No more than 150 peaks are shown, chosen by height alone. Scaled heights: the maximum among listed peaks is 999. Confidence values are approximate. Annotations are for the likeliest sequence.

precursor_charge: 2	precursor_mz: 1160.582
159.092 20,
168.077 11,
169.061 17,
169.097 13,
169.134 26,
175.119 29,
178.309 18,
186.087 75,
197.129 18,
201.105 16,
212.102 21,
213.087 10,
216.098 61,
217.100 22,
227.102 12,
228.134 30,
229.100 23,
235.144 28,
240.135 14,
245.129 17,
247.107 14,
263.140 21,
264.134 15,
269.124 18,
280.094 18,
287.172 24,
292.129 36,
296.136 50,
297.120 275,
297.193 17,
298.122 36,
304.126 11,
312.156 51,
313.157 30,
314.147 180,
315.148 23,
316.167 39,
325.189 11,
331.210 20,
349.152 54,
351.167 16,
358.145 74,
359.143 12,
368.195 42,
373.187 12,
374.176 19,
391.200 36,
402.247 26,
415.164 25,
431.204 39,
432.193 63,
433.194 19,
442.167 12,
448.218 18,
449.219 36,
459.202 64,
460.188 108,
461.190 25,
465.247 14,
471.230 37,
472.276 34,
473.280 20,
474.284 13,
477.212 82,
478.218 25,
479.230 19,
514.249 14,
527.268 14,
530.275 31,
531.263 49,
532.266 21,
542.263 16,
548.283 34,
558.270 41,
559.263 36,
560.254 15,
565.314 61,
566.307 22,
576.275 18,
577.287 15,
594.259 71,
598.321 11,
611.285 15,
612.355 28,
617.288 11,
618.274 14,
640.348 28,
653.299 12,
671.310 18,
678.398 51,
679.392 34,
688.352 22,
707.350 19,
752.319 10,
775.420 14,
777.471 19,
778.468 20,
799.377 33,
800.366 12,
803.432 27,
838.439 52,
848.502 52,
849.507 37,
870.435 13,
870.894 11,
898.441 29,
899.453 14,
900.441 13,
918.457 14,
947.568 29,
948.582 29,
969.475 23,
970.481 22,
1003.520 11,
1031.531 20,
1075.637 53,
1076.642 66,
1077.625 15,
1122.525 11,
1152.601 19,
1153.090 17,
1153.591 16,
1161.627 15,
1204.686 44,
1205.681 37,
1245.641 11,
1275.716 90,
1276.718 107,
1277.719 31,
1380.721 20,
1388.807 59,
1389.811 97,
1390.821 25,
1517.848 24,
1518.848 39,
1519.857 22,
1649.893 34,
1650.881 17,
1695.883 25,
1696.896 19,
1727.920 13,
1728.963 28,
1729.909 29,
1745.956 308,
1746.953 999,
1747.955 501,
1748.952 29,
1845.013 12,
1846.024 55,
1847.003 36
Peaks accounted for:
- y1, 175.119
- y3, 331.210
- y4, 402.247
- y5, 565.314
- y6, 678.398
- y7, 777.471
- y8, 848.502
- y9, 947.568
- y10, 1075.637
- y11, 1204.686
- y12, 1275.716
- y13, 1388.807
- y14, 1517.848
- b2, 169.061
- b3, 297.120
- b4, 460.188
- b5, 559.263
- y5-NH3, 548.283
- y18-H2O(2+), 1003.520
- b3-NH3, 280.094
- b4-H2O, 442.167
- a3, 269.124
- a4, 432.193
- a5, 531.263
- AGV internal, 228.134
- YAG internal, 292.129
- GQY internal, 349.152
- QYV internal, 391.200
- b3 isotope, 298.122
- a4 isotope, 433.194
- b4 isotope, 461.190
- a5 isotope, 532.266
- y8 isotope, 849.507
- y10 isotope, 1076.642
- y11 isotope, 1205.681
- y12 isotope, 1276.718
- y12 2nd isotope, 1277.719
- y13 isotope, 1389.811
- y13 2nd isotope, 1390.821
- y14 isotope, 1518.848
- y14 2nd isotope, 1519.857
Rank 1: (-17.03)-QGQYVPM(+15.99)EIAEQVAVIYAGVR
Posterior probability: 90%
Alternatives: none in contention
PTMs: cyclisation to pyroglutamate on the N-terminus and oxidation on M7; Calculated mass: 2319.1569 Da; Intensity explained: 30%; Backbone bonds with an ion: 17 of 20; Stretches of unproven order: Q1-G2, P6-M7, G19-V20

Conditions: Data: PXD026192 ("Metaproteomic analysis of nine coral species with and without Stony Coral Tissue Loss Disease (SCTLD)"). The sample: organism: Pseudodiploria strigosa; material: coral nubbin (tissue with skeleton). Proteolysis was carried out with trypsin. The experiment used Orbitrap Fusion Lumos as its mass spectrometer.